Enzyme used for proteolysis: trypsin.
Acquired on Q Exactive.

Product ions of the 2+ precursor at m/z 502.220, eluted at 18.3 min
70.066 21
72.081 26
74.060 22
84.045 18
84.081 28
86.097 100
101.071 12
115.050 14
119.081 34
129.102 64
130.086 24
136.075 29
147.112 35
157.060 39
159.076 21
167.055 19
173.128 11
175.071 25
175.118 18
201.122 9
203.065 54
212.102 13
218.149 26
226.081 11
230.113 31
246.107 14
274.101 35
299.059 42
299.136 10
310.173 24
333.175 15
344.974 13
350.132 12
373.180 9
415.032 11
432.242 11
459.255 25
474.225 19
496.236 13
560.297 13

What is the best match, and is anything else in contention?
{"SDAAYGEYK": "98%"}

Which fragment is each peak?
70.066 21 n/a
72.081 26 n/a
74.060 22 n/a
84.045 18 Imm-E-H2O
84.081 28 Imm-K-NH3
86.097 100 n/a
101.071 12 n/a
115.050 14 n/a
119.081 34 n/a
129.102 64 y1-H2O
130.086 24 y1-NH3
136.075 29 Imm-Y
147.112 35 y1
157.060 39 n/a
159.076 21 n/a
167.055 19 n/a
173.128 11 n/a
175.071 25 a2
175.118 18 n/a
201.122 9 n/a
203.065 54 b2
212.102 13 n/a
218.149 26 n/a
226.081 11 n/a
230.113 31 n/a
246.107 14 a3
274.101 35 b3
299.059 42 n/a
299.136 10 n/a
310.173 24 y2
333.175 15 n/a
344.974 13 n/a
350.132 12 YGE internal
373.180 9 n/a
415.032 11 n/a
432.242 11 n/a
459.255 25 n/a
474.225 19 n/a
496.236 13 y4
560.297 13 n/a